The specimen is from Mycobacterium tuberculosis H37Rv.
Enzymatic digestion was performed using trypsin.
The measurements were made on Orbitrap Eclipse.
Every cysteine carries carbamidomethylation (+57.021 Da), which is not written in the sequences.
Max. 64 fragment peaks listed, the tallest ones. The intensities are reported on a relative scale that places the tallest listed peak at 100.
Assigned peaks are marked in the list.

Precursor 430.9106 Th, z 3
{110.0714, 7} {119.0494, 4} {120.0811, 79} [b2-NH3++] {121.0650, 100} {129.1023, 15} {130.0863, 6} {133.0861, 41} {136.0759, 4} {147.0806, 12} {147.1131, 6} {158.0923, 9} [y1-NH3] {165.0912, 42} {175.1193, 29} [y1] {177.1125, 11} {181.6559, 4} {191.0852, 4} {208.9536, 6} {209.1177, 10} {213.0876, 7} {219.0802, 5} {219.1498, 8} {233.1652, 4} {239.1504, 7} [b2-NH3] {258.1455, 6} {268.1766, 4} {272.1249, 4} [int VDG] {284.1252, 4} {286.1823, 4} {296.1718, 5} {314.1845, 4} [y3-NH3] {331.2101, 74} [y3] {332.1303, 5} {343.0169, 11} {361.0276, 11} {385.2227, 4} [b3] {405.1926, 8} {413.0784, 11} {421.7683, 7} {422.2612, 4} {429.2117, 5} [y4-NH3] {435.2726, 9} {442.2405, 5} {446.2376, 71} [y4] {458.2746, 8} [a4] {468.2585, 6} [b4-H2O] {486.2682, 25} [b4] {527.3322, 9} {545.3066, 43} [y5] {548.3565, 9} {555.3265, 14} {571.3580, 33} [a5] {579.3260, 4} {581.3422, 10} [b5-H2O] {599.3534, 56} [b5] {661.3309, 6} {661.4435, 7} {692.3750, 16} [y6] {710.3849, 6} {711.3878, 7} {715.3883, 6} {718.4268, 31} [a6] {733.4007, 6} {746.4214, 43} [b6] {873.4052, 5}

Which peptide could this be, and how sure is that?
VRETLFVDGVR - 99%

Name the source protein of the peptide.
Conserved protein (Rv3205c, O05861), residues 62 to 72.

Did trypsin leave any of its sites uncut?
1 found, after R2.

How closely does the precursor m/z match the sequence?
+0.6 ppm, based on a calculated m/z of 430.9103.

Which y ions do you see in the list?
y1, y3, y4, y5 and y6.